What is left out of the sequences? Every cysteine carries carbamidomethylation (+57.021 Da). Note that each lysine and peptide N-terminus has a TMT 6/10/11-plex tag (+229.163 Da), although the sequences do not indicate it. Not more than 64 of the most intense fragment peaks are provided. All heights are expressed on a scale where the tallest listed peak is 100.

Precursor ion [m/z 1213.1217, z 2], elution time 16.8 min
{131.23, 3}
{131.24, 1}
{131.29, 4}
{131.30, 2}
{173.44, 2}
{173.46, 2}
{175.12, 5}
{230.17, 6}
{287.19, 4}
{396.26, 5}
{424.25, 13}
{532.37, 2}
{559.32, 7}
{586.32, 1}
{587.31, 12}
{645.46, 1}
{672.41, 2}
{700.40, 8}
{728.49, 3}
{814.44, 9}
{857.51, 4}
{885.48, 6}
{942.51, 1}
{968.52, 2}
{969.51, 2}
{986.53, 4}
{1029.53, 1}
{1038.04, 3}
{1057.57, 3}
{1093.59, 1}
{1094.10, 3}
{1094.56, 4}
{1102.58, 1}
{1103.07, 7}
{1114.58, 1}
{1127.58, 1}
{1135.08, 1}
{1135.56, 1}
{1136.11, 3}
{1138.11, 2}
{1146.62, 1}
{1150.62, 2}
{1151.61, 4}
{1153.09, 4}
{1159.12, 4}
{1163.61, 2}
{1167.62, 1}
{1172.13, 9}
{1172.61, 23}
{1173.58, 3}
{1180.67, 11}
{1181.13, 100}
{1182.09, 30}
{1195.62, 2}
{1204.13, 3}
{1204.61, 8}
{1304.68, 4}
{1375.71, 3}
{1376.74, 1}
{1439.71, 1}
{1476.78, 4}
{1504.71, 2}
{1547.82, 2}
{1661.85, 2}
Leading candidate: GHYLNATAGTCEEM(+15.99)IKR
ID confidence: 0.50
Next best: GHYLNATAGTCEEM(+15.99)LKR, 0.50
Observed mass: 2424.229 Da
Peaks accounted for for the leading candidate: {"y1": 175.12, "y2": 532.37, "y3": 645.46, "y10": 1439.71, "b1": 287.19, "b2": 424.25, "b3": 587.31, "b4": 700.40, "b5": 814.44, "b6": 885.48, "b7": 986.53, "b8": 1057.57, "b9": 1114.58, "b12": 1504.71, "y9-CH4SO": 1304.68, "y10-CH4SO": 1375.71, "y13-CH4SO": 1661.85, "b7-H2O": 968.52, "a2": 396.26, "a3": 559.32, "p-CH4SO^2": 1181.13, "p-H2O^2": 1204.13, "p-NH3^2": 1204.61, "whole tag": 230.17}

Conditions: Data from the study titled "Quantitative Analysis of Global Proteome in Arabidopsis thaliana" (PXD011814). Sample species: Arabidopsis thaliana. Digest: trypsin. Instrument: Q Exactive, HCD.